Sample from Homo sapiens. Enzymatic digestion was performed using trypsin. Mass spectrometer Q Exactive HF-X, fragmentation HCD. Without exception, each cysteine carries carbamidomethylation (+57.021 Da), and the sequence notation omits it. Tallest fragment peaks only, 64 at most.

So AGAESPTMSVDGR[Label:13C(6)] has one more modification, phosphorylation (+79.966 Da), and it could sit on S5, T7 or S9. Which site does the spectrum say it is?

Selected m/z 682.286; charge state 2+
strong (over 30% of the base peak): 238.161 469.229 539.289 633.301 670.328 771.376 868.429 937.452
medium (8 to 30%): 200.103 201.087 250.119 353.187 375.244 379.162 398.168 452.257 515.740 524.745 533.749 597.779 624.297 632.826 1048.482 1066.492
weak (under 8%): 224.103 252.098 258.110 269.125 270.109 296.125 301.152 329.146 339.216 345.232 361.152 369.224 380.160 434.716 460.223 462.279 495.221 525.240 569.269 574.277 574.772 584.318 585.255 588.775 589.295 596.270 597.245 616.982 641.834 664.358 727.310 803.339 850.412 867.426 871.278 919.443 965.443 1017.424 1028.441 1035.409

Take y8^2+ at 434.716, y7 at 771.376 and y8 at 868.429: this evidence fits S5 and not T7. The ions y5 at 539.289, y6 at 670.328 and y8 at 868.429 fit S5 and not S9. The modification sits at S5, so the peptide is AGAES[Phospho]PTMSVDGR[Label:13C(6)].

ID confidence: high, 99%
Ion assignments: b3 at 200.103, int. AE at 201.087, y2 at 238.161, int. GAE at 258.110, a4 at 301.152, b4 at 329.146, y3 at 353.187, b5-98 at 398.168, y8^2+ at 434.716, y4 at 452.257, y9-98^2+ at 469.229, b6-98 at 495.221, y10-98^2+ at 533.749, y5 at 539.289, y11-98^2+ at 569.269, b7-98 at 596.270, y12-98^2+ at 597.779, precursor-98^2+ at 633.301, y6 at 670.328, b8-98 at 727.310, y7 at 771.376, y8-18 at 850.412, y8 at 868.429, y9-98 at 937.452, y9-18 at 1017.424, b11-98 at 1028.441, y10-98 at 1066.492